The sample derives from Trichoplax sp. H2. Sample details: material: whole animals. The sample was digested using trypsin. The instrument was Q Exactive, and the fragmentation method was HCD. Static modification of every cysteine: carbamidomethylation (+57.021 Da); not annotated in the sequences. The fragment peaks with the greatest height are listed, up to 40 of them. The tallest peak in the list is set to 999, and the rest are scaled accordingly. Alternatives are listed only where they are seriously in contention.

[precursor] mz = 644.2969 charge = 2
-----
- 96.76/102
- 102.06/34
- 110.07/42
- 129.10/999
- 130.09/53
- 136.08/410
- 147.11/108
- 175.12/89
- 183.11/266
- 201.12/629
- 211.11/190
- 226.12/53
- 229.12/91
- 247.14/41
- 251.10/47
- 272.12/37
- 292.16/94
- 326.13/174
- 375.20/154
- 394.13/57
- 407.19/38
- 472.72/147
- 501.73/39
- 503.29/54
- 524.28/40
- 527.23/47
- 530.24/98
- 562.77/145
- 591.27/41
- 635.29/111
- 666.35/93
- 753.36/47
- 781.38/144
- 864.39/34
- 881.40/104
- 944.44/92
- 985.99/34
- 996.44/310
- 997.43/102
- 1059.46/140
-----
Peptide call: EVDYDYKNNK (firm, 99%)
Molecular formula: C56H82N14O21
Bonds covered: 7 of 9
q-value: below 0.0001
Neutral mass: 1286.579 Da
Order not shown by the fragments: E1-V2
Matched peaks:
-----
- 96.76/102 <n/a>
- 102.06/34 <a1>
- 110.07/42 <n/a>
- 129.10/999 <y1-H2O>
- 130.09/53 <y1-NH3>
- 136.08/410 <immonium Y>
- 147.11/108 <y1>
- 175.12/89 <n/a>
- 183.11/266 <n/a>
- 201.12/629 <a2>
- 211.11/190 <b2-H2O>
- 226.12/53 <n/a>
- 229.12/91 <b2>
- 247.14/41 <n/a>
- 251.10/47 <n/a>
- 272.12/37 <n/a>
- 292.16/94 <YK internal>
- 326.13/174 <b3-H2O>
- 375.20/154 <y3>
- 394.13/57 <DYD internal>
- 407.19/38 <DYK internal>
- 472.72/147 <y7++>
- 501.73/39 <n/a>
- 503.29/54 <y4>
- 524.28/40 <n/a>
- 527.23/47 <n/a>
- 530.24/98 <y8++>
- 562.77/145 <n/a>
- 591.27/41 <n/a>
- 635.29/111 <p-H2O++>
- 666.35/93 <y5>
- 753.36/47 <n/a>
- 781.38/144 <y6>
- 864.39/34 <n/a>
- 881.40/104 <n/a>
- 944.44/92 <y7>
- 985.99/34 <n/a>
- 996.44/310 <n/a>
- 997.43/102 <n/a>
- 1059.46/140 <y8>
-----